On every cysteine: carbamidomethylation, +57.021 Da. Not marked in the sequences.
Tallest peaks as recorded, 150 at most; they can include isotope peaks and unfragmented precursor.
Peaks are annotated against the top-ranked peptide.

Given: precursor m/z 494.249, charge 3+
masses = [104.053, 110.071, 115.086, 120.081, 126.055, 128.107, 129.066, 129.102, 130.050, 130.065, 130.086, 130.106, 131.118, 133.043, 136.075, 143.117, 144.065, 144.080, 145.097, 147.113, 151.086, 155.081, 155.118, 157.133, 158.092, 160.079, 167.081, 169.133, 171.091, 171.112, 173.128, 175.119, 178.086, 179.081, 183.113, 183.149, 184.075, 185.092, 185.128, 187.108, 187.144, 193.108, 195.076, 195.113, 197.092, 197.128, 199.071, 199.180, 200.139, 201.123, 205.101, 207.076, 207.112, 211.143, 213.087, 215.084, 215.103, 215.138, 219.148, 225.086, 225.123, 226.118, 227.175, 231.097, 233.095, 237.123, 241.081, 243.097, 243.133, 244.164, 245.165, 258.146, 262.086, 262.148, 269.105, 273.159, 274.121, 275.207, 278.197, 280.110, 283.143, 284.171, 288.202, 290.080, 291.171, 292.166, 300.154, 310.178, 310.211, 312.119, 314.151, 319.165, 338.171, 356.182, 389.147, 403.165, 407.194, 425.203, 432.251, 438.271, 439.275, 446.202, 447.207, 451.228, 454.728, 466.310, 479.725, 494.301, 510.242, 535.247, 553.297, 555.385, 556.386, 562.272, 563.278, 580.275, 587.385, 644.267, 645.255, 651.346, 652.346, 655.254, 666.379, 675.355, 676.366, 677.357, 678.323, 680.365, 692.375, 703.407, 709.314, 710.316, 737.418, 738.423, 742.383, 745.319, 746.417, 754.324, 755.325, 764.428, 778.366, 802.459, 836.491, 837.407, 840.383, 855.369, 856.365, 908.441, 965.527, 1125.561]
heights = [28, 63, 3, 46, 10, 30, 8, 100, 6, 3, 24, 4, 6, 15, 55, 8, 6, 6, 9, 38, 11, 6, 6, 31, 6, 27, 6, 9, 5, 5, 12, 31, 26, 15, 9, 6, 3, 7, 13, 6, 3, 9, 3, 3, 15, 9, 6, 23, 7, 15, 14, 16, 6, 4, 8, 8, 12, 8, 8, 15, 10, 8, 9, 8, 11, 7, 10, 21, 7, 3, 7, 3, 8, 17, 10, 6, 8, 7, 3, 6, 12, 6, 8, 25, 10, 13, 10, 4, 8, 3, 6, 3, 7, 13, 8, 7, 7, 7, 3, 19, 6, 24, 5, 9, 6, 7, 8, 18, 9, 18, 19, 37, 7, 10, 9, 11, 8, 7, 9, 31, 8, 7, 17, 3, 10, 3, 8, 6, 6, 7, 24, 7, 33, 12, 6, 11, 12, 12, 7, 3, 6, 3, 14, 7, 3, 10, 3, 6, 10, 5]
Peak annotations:
y1 +K 147.113
y2 +K 275.207
y3 +Y 438.271
y4 +D 553.297
y5 +L 666.379
y6 +A 737.418
y7 +V 836.491
y8 +E 965.527
y9 +C 1125.561
b2 +(+42.01)-EA 243.097
b3 +I 356.182
b5 +CE 645.255
y1-H2O 129.102
y1-NH3 130.086
b2-H2O 225.086
b3-H2O 338.171
a1 144.065
a2 215.103
int(EVA) 300.154
int(CEV) 389.147
int(ICE) 403.165
int(DYK) 407.194
immonium C(cam) 133.043
immonium Y 136.075
y3 M+1 439.275
y6 M+1 738.423
Match: (+42.01)-EAICEVALDYKK (leaning)
Neutral mass: 1479.725 Da

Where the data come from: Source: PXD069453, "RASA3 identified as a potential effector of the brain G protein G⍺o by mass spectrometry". This sample is of Mus musculus origin. Recorded for this sample: material: whole brain lysate immunoprecipitate; treatment: anti-Gαo IP, GDP; dose: 100 µM nucleotide; extract: gel plug in-gel tryptic digest. Proteins were subjected to digestion with trypsin. Acquisition details: instrument Q Exactive Plus, fragmentation HCD.